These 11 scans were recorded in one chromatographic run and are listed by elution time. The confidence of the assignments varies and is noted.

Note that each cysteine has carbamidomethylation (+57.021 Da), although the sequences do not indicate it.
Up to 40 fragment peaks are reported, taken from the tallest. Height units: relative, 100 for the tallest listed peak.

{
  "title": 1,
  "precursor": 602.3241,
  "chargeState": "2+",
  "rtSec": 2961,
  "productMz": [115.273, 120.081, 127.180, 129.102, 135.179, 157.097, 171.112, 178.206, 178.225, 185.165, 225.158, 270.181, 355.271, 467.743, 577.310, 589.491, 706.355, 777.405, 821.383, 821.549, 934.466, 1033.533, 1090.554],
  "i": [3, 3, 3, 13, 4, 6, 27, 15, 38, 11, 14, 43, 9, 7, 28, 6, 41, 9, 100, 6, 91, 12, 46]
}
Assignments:
577.310	y(4)
706.355	y(5)
821.383	y(6)
934.466	y(7)
1033.533	y(8)
1090.554	y(9)
171.112	b(2)
270.181	b(3)
129.102	y(1)-H2O
157.097	int. GV
Top candidate: IGVLDEGK[GG]MK
ID confidence: 0.95
PTMs: a diglycine remnant of ubiquitin on K8
Cleavages seen: 6 of 9
From protein: Small ribosomal subunit protein uS4 (RPS9, P46781)
Species: Homo sapiens
Stretches of unproven order: G7-K10

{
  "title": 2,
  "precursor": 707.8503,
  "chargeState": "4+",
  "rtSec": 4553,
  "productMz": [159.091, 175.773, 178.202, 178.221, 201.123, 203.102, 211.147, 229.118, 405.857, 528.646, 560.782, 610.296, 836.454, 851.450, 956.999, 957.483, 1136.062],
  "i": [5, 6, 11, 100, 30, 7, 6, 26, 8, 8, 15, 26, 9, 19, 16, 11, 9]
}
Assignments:
610.296	y(5)
836.454	y(7)
851.450	y(13)²⁺
956.999	y(15)²⁺
1136.062	y(19)²⁺
229.118	b(2)
201.123	a(2)
Top candidate: DLVTEDGADPNPYVK[GG]TYLLPDNHK
ID confidence: 0.90
PTMs: a diglycine remnant of ubiquitin on K15
Cleavages seen: 6 of 23
From protein: Phosphatidylinositol 4-phosphate 3-kinase C2 domain-containing subunit alpha (PIK3C2A, O00443)
Species: Homo sapiens
Stretches of unproven order: D1-L2, V3-E5, D6-D9, P10-N11, P12-Y17, P20-K24

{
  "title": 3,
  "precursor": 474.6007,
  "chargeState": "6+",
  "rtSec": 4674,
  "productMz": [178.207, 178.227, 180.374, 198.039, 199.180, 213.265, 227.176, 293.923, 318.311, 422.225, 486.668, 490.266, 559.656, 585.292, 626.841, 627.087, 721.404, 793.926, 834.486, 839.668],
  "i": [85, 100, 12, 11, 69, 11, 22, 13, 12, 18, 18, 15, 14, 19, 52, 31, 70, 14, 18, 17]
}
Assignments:
422.225	y(4)
585.292	y(5)
227.176	b(2)
626.841	y(12)-H2O²⁺
199.180	a(2)
Top candidate: LLLPGELAK[GG]HAVSEGTKAVTKYTSSK
ID confidence: 0.25
Alternatives: LLLPGELAKHAVSEGTK[GG]AVTKYTSSK 0.15; LLLPGELAKHAVSEGTKAVTK[GG]YTSSK 0.15

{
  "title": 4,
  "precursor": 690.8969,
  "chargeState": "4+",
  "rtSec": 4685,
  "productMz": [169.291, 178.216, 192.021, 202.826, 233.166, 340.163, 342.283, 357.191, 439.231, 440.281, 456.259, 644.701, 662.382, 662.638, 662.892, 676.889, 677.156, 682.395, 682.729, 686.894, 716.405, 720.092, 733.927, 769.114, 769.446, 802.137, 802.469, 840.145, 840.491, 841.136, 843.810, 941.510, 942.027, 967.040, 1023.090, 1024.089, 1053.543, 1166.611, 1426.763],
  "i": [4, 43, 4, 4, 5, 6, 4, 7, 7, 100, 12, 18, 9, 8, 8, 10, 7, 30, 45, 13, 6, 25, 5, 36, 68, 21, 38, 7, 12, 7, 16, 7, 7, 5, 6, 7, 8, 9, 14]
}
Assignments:
440.281	y(8)²⁺
644.701	y(18)³⁺
1023.090	y(19)²⁺
682.395	y(19)³⁺
720.092	y(20)³⁺
769.114	y(21)³⁺
802.137	y(22)³⁺
840.145	y(23)³⁺
357.191	b(2)
456.259	b(3)
941.510	b(16)²⁺
340.163	b(2)-NH3
439.231	b(3)-NH3
682.729	y(19)³⁺ 13C
769.446	y(21)³⁺ 13C
802.469	y(22)³⁺ 13C
Top candidate: K[GG]NVFIIGATNRPDIIDPAILRPGR
ID confidence: 0.90
PTMs: a diglycine remnant of ubiquitin on K1
Cleavages seen: 7 of 23
From protein: Transitional endoplasmic reticulum ATPase (VCP, P55072)
Species: Homo sapiens
Stretches of unproven order: G7-D16, P17-R24

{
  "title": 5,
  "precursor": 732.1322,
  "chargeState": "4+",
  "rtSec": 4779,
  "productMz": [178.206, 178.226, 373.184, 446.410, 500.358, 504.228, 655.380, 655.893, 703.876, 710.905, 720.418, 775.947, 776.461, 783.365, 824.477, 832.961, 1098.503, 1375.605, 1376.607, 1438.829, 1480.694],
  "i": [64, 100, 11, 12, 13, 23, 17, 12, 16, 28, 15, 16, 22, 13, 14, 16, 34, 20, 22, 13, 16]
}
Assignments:
500.358	y(4)
655.380	y(10)²⁺
775.947	y(12)²⁺
832.961	y(13)²⁺
783.365	b(7)
1098.503	b(10)
1375.605	b(12)
710.905	y(11)-NH3²⁺
824.477	y(13)-NH3²⁺
1376.607	b(12) 13C
Top candidate: [Gln->pyro-Glu]-QLEDGRTLSDYNIQK[GG]ESTLHLVLR
ID confidence: 0.90
PTMs: cyclisation to pyroglutamate on the N-terminus and a diglycine remnant of ubiquitin on K15
Cleavages seen: 6 of 23
Stretches of unproven order: Q1-T7, L8-D10, I13-Q14, K15-H20, L21-R24

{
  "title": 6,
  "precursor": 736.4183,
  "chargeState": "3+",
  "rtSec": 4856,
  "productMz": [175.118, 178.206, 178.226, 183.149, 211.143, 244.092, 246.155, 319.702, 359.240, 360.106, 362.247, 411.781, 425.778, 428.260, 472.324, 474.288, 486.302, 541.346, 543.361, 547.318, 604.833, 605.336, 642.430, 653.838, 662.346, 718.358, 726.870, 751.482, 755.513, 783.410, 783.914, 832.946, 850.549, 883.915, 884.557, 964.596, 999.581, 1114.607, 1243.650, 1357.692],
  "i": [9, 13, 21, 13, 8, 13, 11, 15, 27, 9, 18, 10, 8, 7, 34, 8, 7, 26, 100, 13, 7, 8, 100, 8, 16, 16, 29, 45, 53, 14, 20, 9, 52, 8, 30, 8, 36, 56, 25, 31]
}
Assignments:
175.118	y(1)
246.155	y(2)
359.240	y(3)
472.324	y(4)
543.361	y(5)
642.430	y(6)
755.513	y(7)
884.557	y(8)
999.581	y(9)
1114.607	y(10)
1243.650	y(11)
1357.692	y(12)
428.260	b(3)
541.346	b(4)
319.702	b(5)²⁺
751.482	b(6)
850.549	b(7)
425.778	b(7)²⁺
964.596	b(8)
547.318	b(9)²⁺
604.833	b(10)²⁺
662.346	b(11)²⁺
726.870	b(12)²⁺
783.410	b(13)²⁺
832.946	b(14)²⁺
474.288	b(8)-NH3²⁺
653.838	b(11)-NH3²⁺
718.358	b(12)-NH3²⁺
183.149	int. LP-CO
211.143	int. LP
244.092	int. NE
605.336	b(10)²⁺ 13C
783.914	b(13)²⁺ 13C
Top candidate: K[GG]GKLPIVNEDDELVAIIAR
ID confidence: 0.60
Alternatives: KGK[GG]LPIVNEDDELVAIIAR 0.35
From protein: Inosine-5'-monophosphate dehydrogenase 2 (IMPDH2, P12268)
Species: Homo sapiens

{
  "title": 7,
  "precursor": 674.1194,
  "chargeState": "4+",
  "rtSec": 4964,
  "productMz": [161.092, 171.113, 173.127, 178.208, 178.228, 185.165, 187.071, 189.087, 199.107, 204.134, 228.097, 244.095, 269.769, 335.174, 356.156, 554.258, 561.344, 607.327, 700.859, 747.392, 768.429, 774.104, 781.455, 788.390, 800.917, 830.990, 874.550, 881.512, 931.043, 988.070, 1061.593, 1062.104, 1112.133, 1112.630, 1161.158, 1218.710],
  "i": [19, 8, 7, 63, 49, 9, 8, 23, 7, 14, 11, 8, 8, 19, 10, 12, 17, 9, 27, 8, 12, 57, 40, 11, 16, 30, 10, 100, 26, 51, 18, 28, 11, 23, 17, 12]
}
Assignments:
204.134	y(2)
335.174	y(3)
561.344	y(5)
874.550	y(8)
1218.710	y(11)
781.455	y(13)²⁺
830.990	y(14)²⁺
881.512	y(15)²⁺
931.043	y(16)²⁺
988.070	y(17)²⁺
1061.593	y(18)²⁺
1112.133	y(19)²⁺
774.104	y(20)³⁺
189.087	b(2)
228.097	b(3)-H2O
356.156	b(5)-H2O
554.258	b(7)-H2O
161.092	a(2)
171.113	int. PT-CO
199.107	int. PT
1112.630	y(19)²⁺ 13C
Top candidate: STGGAPTFNVTVTK[GG]TDKTLVLLMGK
ID confidence: 0.90
Alternatives: STGGAPTFNVTVTKTDK[GG]TLVLLMGK 0.10
PTMs: a diglycine remnant of ubiquitin on K14
Cleavages seen: 14 of 24
From protein: Profilin-1 (PFN1, P07737)
Species: Homo sapiens
Stretches of unproven order: S1-T2, G3-A5, T13-K14, T15-K17, T18-V20, G24-K25

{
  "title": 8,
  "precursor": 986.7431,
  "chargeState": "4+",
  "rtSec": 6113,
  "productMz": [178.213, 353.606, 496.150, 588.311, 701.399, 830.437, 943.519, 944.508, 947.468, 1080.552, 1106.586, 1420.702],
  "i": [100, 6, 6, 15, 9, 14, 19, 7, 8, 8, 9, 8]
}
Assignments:
588.311	y(6)
701.399	y(7)
830.437	y(8)
943.519	y(9)
1106.586	y(10)
Top candidate: CSSILLHGK[GG]EQPLDEELKDAFQNAYLELGGLGER
ID confidence: 0.30
Alternatives: CSSILLHGKEQPLDEELK[GG]DAFQNAYLELGGLGER 0.30

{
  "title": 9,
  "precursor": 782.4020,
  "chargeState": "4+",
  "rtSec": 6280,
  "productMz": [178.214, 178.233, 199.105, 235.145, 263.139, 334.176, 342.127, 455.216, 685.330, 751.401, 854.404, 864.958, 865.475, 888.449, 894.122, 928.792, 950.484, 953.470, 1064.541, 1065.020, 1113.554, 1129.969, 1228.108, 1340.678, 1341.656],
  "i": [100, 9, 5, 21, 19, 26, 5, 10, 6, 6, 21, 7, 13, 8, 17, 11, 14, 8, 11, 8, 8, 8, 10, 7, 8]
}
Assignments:
854.404	y(7)
953.470	y(8)
1113.554	y(18)²⁺
1340.678	y(22)²⁺
894.122	y(22)³⁺
263.139	b(2)
334.176	b(3)
235.145	a(2)
342.127	int. PED
455.216	int. LPED
Top candidate: VYALPEDLVEVKPK[GG]M[Oxidation]VMTVFACLMGR
ID confidence: 0.25
Alternatives: VYALPEDLVEVK[GG]PKMVM[Oxidation]TVFACLMGR 0.15; VYALPEDLVEVK[GG]PKM[Oxidation]VMTVFACLMGR 0.15

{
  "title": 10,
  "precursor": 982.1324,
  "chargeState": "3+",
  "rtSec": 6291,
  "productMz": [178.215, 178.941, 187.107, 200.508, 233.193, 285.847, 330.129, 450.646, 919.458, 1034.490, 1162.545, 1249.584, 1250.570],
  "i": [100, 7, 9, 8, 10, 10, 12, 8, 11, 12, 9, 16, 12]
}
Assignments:
919.458	y(7)
1034.490	y(8)
1162.545	y(10)
1249.584	y(11)
330.129	b(3)
187.107	a(2)
Top candidate: DVDLEFLAK[GG]MTNGFSGADLTEICQR
ID confidence: 0.60

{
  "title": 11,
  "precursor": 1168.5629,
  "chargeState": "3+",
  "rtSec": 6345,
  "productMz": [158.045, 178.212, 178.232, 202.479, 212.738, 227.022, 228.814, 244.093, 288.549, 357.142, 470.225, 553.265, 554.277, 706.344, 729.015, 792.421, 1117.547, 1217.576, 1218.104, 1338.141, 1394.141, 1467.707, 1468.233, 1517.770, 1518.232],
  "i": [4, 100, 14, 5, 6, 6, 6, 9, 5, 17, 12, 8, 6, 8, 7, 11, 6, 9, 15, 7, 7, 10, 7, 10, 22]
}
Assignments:
792.421	y(8)
1117.547	y(19)²⁺
1217.576	y(21)²⁺
1338.141	y(23)²⁺
357.142	b(3)
470.225	b(4)
553.265	b(5)-H2O
Top candidate: [Acetyl]-ADQLTEEQIAEFK[GG]EAFSLFDKDGDGTITTK
ID confidence: 0.30
Alternatives: [Acetyl]-ADQLTEEQIAEFKEAFSLFDK[GG]DGDGTITTK 0.25

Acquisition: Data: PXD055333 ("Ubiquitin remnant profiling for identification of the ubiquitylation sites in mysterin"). The specimen is from Homo sapiens. Sample conditions: strain: HEK293T; material: cells; genotype: mysterin wild type overexpression; extract: K-ε-GG ubiquitin remnant peptide enrichment. Cleaved with trypsin. Fragmentation: HCD; instrument: Orbitrap Fusion Lumos.